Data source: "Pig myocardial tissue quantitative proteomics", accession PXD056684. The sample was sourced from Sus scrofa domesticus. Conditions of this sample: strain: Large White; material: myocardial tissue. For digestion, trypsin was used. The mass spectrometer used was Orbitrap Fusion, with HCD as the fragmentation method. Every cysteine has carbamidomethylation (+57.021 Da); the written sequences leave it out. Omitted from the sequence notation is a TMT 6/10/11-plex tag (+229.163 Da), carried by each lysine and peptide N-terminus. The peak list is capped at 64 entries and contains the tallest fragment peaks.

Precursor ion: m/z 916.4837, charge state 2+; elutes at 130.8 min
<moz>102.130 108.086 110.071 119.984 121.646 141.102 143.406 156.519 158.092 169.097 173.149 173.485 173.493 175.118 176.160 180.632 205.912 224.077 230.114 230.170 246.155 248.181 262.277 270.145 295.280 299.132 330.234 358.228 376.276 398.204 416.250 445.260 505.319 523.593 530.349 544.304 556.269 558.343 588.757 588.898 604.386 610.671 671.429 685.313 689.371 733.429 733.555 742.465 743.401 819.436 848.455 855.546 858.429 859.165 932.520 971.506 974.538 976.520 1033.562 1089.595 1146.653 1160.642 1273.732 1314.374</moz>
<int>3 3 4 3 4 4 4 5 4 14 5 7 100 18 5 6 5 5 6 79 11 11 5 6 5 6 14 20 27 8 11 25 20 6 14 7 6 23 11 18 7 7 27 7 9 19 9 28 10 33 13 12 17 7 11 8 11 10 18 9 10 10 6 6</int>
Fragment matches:
  175.118 y1 +R
  246.155 y2 +A
  689.371 y6
  974.538 y9 +LAT
  416.250 b1 +W
  544.304 b2 +Q
  743.401 b4 +AQ
  858.429 b5 +D
  971.506 b6 +L
  158.092 y1-NH3
  230.170 cleaved tag
Likeliest peptide: WQAQDLATPQAFAR (very likely)
PTMs: only the fixed ones; Error: -2.8 ppm; Share of listed intensity explained: 22%; Residues whose order the peaks leave open: A3-Q4, A7-T8, P9-F12